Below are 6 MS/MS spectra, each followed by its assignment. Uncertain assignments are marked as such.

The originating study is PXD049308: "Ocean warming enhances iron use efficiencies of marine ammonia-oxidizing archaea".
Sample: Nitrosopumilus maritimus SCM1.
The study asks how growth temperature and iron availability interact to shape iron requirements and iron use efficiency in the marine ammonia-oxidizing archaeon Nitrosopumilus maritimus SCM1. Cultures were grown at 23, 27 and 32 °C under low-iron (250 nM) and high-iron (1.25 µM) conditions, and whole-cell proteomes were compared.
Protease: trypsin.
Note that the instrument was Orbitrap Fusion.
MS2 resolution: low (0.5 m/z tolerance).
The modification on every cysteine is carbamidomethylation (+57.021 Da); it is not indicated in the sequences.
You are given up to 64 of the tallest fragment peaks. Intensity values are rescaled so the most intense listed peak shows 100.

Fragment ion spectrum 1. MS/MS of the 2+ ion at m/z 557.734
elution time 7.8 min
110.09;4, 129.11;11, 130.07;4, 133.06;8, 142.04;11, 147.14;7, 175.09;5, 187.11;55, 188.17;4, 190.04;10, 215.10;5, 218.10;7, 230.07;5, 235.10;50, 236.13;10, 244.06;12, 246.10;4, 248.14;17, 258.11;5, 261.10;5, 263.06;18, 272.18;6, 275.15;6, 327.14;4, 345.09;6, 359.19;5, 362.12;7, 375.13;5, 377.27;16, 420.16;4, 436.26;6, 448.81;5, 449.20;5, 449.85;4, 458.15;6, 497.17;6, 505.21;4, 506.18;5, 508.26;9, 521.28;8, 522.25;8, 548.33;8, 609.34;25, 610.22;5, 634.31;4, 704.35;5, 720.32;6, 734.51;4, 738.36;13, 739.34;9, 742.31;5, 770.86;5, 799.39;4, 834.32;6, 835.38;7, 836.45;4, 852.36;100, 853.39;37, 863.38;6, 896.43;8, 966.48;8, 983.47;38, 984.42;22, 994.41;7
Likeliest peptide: MMNETMETK (99%)
Elemental formula: C43H75N11O17S3
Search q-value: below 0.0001
From protein: Glycosyl transferase family 2 (Nmar_0165, A9A1U0)
Observed mass: 1113.453 Da
Labelled peaks: y1-H2O = 129.11 | y1 = 147.14 | a2 = 235.10 | y2 = 248.14 | b2 = 263.06 | y3 = 377.27 | b4 = 506.18 | y4 = 508.26 | y5 = 609.34 | y5 M+1 = 610.22 | y6 = 738.36 | y7-H2O = 834.32 | y7-NH3 = 835.38 | y7-NH3 M+1 = 836.45 | y7 = 852.36 | y7 M+1 = 853.39 | y8-NH3 = 966.48 | y8 = 983.47 | y8 M+1 = 984.42

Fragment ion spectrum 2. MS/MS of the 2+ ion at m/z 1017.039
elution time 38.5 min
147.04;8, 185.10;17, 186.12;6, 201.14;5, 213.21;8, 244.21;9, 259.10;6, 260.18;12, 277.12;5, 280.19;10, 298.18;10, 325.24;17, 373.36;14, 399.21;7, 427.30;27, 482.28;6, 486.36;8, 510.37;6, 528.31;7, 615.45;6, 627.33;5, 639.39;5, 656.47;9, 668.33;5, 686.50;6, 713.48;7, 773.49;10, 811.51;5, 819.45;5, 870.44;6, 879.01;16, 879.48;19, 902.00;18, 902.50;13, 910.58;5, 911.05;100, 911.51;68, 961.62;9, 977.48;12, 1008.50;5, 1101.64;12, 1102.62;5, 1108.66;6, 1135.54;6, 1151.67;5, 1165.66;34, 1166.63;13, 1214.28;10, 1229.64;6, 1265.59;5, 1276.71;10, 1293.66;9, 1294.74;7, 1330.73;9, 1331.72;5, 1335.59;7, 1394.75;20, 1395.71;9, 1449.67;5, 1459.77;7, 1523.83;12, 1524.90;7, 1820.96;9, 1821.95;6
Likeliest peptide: IVPSLETQGMGM[Oxidation]SAEILLK (80%); IVPSLETQGM[Oxidation]GMSAEILLK (20%)
From protein: Glycosyl transferase family 2 (Nmar_0165, A9A1U0)
Observed mass: 2032.063 Da
Labelled peaks, assuming the first: y1 = 147.04 | a2 = 185.10 | b2 = 213.21 | y2 = 260.18 | y3 = 373.36 | a5 = 482.28 | y4 = 486.36 | b5 = 510.37 | y5 = 615.45 | b6 = 639.39 | y6 = 686.50 | y7 = 773.49 | y17-H2O 2+ = 902.00 | y17 2+ = 911.05 | y9 = 977.48 | y10 = 1108.66 | y11 = 1165.66 | y11 M+1 = 1166.63 | y12-NH3 = 1276.71 | y12 = 1293.66 | y12 M+1 = 1294.74 | b13-NH3 = 1330.73 | b13-NH3 M+1 = 1331.72 | y13 = 1394.75 | y13 M+1 = 1395.71 | y14 = 1523.83 | y14 M+1 = 1524.90 | y17 = 1820.96 | y17 M+1 = 1821.95

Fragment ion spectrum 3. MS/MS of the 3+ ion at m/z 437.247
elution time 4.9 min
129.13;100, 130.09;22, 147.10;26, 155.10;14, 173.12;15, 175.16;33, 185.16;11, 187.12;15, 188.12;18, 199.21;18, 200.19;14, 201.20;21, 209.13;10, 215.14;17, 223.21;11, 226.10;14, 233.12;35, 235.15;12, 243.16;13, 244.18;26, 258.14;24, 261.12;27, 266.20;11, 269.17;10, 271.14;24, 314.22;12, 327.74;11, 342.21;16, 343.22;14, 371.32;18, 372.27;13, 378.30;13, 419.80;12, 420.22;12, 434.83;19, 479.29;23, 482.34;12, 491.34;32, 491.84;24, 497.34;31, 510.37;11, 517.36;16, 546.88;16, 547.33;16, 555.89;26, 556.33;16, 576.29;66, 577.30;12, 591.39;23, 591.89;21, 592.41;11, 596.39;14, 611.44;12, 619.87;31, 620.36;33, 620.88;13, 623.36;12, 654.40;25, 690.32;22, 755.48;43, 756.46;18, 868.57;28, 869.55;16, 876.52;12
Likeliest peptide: AGAEIITHKQNK (99%)
Elemental formula: C56H96N18O18
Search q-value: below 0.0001
From protein: Glycosyl transferase family 2 (Nmar_0165, A9A1U0)
Observed mass: 1308.719 Da
Labelled peaks: b2 = 129.13 | y1 = 147.10 | y2-H2O = 243.16 | y2-NH3 = 244.18 | y2 = 261.12 | y6 2+ = 378.30 | y7 2+ = 434.83 | y8 2+ = 491.34 | y4 = 517.36 | y9 2+ = 555.89 | y10 2+ = 591.39 | y11 2+ = 619.87 | y5 = 654.40 | y6 = 755.48 | y6 M+1 = 756.46 | y7 = 868.57 | y7 M+1 = 869.55

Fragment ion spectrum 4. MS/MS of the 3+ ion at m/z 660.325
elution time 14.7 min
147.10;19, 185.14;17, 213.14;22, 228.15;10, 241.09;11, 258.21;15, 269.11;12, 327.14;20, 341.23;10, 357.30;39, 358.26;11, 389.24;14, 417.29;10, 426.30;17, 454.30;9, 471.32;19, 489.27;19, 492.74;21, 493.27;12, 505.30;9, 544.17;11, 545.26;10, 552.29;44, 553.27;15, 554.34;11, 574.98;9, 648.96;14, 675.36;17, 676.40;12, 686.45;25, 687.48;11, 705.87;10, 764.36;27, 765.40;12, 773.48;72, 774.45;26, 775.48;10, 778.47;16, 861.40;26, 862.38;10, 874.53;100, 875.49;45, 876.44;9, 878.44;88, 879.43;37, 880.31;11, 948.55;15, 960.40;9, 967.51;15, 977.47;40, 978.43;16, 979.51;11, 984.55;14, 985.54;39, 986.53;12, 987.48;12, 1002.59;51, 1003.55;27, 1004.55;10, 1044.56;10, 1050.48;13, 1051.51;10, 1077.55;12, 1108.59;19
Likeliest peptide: KEMYPDNVQTSSQNPLK (99%)
Elemental formula: C84H135N23O30S
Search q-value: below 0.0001
From protein: Glycosyl transferase family 2 (Nmar_0165, A9A1U0)
Observed mass: 1977.953 Da
Labelled peaks: y1 = 147.10 | b2 = 258.21 | y3 = 357.30 | y3 M+1 = 358.26 | b3 = 389.24 | y4-NH3 = 454.30 | y4 = 471.32 | b8 2+ = 489.27 | b4 = 552.29 | y6 = 686.45 | y6 M+1 = 687.48 | b6 = 764.36 | b6 M+1 = 765.40 | y7 = 773.48 | y7 M+1 = 774.45 | b7-NH3 or y15 2+ = 861.40 | y8 = 874.53 | y8 M+1 = 875.49 | b7 = 878.44 | b7 M+1 = 879.43 | b8 = 977.47 | b8 M+1 = 978.43 | y9-NH3 = 985.54 | y9-NH3 M+1 = 986.53 | y9 = 1002.59 | y9 M+1 = 1003.55

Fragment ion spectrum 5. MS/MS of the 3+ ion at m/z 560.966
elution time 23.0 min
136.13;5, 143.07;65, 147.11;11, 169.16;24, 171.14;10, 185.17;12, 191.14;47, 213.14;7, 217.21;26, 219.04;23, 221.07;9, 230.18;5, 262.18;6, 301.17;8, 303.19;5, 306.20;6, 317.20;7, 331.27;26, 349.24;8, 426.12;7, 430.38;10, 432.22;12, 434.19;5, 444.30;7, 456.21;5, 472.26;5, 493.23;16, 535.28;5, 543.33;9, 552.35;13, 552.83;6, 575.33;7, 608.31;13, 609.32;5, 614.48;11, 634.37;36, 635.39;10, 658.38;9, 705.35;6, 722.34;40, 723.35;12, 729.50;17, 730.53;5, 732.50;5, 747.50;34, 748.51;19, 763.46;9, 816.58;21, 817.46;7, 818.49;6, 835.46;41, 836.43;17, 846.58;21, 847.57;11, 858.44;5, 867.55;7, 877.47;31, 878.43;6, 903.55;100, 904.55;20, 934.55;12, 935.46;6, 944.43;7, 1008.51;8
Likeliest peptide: KFATSVLVINDGSSDK (99%)
Elemental formula: C73H121N19O26
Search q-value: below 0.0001
From protein: Glycosyl transferase family 2 (Nmar_0165, A9A1U0)
Observed mass: 1679.876 Da
Labelled peaks: y1 = 147.11 | y2 = 262.18 | y3-H2O = 331.27 | y3 = 349.24 | b4-H2O = 430.38 | y5 = 493.23 | b5 = 535.28 | y6 = 608.31 | y6 M+1 = 609.32 | b12-H2O 2+ = 614.48 | b6 = 634.37 | b6 M+1 = 635.39 | y7-NH3 = 705.35 | y7 = 722.34 | y7 M+1 = 723.35 | b7-H2O = 729.50 | b7 = 747.50 | b7 M+1 = 748.51 | y8 = 835.46 | y8 M+1 = 836.43 | b8 = 846.58 | b8 M+1 = 847.57 | y9 = 934.55 | y9 M+1 = 935.46

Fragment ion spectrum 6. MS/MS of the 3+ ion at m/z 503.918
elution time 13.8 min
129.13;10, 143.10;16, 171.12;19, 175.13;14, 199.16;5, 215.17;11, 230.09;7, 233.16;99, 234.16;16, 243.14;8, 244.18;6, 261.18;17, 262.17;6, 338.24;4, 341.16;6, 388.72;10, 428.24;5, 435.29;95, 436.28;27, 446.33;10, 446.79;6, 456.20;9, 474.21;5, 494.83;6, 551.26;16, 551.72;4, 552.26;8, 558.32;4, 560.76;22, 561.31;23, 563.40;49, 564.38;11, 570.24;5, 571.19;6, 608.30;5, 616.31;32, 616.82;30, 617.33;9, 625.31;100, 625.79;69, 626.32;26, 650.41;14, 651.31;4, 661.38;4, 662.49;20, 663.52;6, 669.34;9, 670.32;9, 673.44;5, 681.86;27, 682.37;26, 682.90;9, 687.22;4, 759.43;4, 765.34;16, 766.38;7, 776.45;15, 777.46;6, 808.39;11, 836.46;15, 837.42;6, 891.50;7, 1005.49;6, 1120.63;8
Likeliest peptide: FLEDNDNVKPYR (99%)
Elemental formula: C67H100N18O22
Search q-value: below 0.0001
From protein: Glycosyl transferase family 2 (Nmar_0165, A9A1U0)
Observed mass: 1508.732 Da
Labelled peaks: y1 = 175.13 | a2 = 233.16 | b2-H2O = 243.14 | b2 = 261.18 | y2 = 338.24 | y6 2+ = 388.72 | y3 = 435.29 | y3 M+1 = 436.28 | y7 2+ = 446.33 | b8 2+ = 474.21 | y9 2+ = 560.76 | y4 = 563.40 | y4 M+1 = 564.38 | y10-H2O 2+ = 616.31 | y10 2+ = 625.31 | y5 = 662.49 | y5 M+1 = 663.52 | y11 2+ = 681.86 | y6-NH3 = 759.43 | y6 = 776.45 | y6 M+1 = 777.46 | y7 = 891.50 | y8 = 1005.49 | y9 = 1120.63